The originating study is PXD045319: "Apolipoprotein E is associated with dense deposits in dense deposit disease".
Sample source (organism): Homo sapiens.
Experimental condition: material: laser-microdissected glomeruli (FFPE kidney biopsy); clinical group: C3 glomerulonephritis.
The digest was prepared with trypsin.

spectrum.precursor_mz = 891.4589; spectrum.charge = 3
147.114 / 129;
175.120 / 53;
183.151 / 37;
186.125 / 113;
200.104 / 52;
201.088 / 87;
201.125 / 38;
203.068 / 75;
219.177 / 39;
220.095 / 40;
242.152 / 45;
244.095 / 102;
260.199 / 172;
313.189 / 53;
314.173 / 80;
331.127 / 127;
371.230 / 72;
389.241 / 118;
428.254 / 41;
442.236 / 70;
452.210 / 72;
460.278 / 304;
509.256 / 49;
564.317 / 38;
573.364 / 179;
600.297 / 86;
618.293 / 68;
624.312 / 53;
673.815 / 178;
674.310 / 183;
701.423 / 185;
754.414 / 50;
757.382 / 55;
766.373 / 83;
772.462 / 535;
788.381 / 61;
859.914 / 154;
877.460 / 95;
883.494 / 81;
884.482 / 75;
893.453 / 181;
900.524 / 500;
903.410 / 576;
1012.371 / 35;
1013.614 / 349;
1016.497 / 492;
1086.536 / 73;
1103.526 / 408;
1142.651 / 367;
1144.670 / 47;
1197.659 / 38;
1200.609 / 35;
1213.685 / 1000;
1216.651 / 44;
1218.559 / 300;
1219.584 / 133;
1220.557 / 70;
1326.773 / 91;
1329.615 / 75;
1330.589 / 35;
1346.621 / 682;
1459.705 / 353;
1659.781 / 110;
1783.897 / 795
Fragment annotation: 147.114: y1 +K, 260.199: y2 +L, 389.241: y3 +E, 460.278: y4 +A, 573.364: y5 +I, 701.423: y6 +Q, 772.462: y7 +A, 900.524: y8 +Q, 1013.614: y9 +L, 1142.651: y10 +E, 1213.685: y11 +A, 1326.773: y12 +I, 186.125: b1 +(+57.02)-K, 428.254: b3 +LE, 600.297: b5 +GD, 788.381: b7 +ST, 903.410: b8 +D, 452.210: b8^2, 1016.497: b9 +L, 1103.526: b10 +S, 1218.559: b11 +D, 1346.621: b12 +Q, 673.815: b12^2, 1459.705: b13 +I, 1659.781: b15 +AE, 371.230: y3-H2O, 883.494: y8-NH3, 200.104: internal QA, 201.088: internal AE, 201.125: internal LS, 203.068: internal DS, 242.152: internal QI, 244.095: internal DQ, 313.189: internal QIA, 314.173: internal IAE, 331.127: internal SDQ, 442.236: internal QIAE
Candidate: (+57.02)-KLEGDSTDLSDQIAELQAQIAELK
Conf.: 55%
Also possible: K(+57.02)LEGDSTDLSDQIAELQAQIAELK (prob. 30%)
Source protein: Myosin-9 (MYH9, P35579)
Species: Homo sapiens
Neutral mass: 2671.355 Da